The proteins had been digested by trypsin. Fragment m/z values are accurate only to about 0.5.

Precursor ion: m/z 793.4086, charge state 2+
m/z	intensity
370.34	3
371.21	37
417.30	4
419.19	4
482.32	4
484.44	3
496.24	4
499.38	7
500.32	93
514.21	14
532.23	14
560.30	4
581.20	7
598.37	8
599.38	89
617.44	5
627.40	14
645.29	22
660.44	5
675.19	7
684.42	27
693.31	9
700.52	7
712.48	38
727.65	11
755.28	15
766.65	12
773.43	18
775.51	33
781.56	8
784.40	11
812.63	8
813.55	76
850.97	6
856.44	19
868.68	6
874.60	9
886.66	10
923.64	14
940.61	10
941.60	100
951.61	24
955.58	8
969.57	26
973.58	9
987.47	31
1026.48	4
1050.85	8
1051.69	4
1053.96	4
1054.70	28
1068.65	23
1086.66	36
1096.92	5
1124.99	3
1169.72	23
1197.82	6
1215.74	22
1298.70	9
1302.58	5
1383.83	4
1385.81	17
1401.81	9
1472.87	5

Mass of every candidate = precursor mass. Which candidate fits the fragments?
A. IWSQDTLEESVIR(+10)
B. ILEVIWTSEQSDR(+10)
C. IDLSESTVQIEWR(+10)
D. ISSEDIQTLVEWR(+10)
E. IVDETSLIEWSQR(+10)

D.

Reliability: 0.99
Peak assignments: {"371.21": "y(2)", "500.32": "y(3)", "599.38": "y(4)", "712.48": "y(5)", "813.55": "y(6)", "941.60": "y(7)", "1054.70": "y(8)", "1169.72": "y(9)", "1298.70": "y(10)", "1385.81": "y(11)", "1472.87": "y(12)", "417.30": "b(4)", "532.23": "b(5)", "645.29": "b(6)", "773.43": "b(7)", "874.60": "b(8)", "987.47": "b(9)", "1086.66": "b(10)", "1215.74": "b(11)", "1401.81": "b(12)", "482.32": "y(3)-H2O", "923.64": "y(7)-H2O", "684.42": "y(11)-H2O²⁺", "514.21": "b(5)-H2O", "627.40": "b(6)-H2O", "856.44": "b(8)-H2O", "969.57": "b(9)-H2O", "1068.65": "b(10)-H2O", "1197.82": "b(11)-H2O", "1383.83": "b(12)-H2O", "617.44": "a(6)", "784.40": "precursor-H2O²⁺"}